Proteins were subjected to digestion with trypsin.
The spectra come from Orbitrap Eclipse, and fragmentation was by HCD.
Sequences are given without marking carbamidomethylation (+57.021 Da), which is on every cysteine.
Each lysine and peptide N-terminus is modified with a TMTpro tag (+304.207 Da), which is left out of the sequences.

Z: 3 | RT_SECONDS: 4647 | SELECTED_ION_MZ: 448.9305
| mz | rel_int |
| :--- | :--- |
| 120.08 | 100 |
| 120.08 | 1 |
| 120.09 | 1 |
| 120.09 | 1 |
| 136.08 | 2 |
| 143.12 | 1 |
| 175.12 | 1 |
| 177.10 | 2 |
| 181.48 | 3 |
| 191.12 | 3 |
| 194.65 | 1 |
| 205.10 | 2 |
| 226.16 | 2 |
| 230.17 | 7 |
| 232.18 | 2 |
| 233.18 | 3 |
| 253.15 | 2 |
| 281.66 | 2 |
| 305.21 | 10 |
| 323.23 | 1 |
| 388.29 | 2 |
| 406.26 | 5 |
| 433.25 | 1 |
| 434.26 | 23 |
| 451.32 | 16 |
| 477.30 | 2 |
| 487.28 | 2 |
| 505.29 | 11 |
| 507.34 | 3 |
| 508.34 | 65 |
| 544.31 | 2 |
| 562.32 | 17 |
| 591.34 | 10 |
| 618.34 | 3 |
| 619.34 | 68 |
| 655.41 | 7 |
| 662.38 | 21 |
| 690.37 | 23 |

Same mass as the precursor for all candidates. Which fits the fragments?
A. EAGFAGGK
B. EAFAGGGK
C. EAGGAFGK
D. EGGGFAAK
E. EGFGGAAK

Answer: C

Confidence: 99%
Ion assignments:
imm(F) 120.08
internal FG-CO 177.10
internal FG 205.10
y1^2+ 226.16
tag ion 305.21
a1 406.26
b1 434.26
y1 451.32
a2 477.30
b2-H2O 487.28
b2 505.29
y2 508.34
b3-H2O 544.31
b3 562.32
a4 591.34
b4 619.34
y3 655.41
a5 662.38
b5 690.37